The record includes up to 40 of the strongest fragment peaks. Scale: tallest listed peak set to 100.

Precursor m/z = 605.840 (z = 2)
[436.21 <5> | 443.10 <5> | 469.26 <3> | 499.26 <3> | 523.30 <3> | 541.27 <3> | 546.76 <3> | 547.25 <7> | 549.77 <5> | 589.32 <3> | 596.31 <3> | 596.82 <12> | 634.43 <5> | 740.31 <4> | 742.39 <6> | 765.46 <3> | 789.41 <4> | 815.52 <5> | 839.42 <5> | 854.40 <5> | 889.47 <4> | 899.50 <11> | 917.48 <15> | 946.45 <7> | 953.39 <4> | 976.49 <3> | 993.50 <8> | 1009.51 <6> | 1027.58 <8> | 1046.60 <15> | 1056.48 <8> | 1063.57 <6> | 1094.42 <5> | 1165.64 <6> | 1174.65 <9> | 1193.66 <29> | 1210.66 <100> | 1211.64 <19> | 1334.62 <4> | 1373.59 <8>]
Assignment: ETSKMKVLKF
Probability: 0.90
Chemical formula: C55H95N13O15S
What each peak is: 523.30 -> b_9^2, 596.82 -> p-18^2, 634.43 -> y_5, 765.46 -> y_6, 899.50 -> b_8-18, 917.48 -> b_8, 1027.58 -> b_9-18

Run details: Species of origin: Homo sapiens. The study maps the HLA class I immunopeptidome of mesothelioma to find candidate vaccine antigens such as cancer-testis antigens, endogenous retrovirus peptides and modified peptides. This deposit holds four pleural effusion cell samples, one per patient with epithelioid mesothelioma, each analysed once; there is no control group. Recorded for this sample: material: pleural effusion cells; clinical group: epithelioid malignant pleural mesothelioma; extract: HLA class I peptides (W6/32 immunoprecipitation). Digestion protocol: none (no protease). Which instrument? Bruker Daltonics timsTOF series.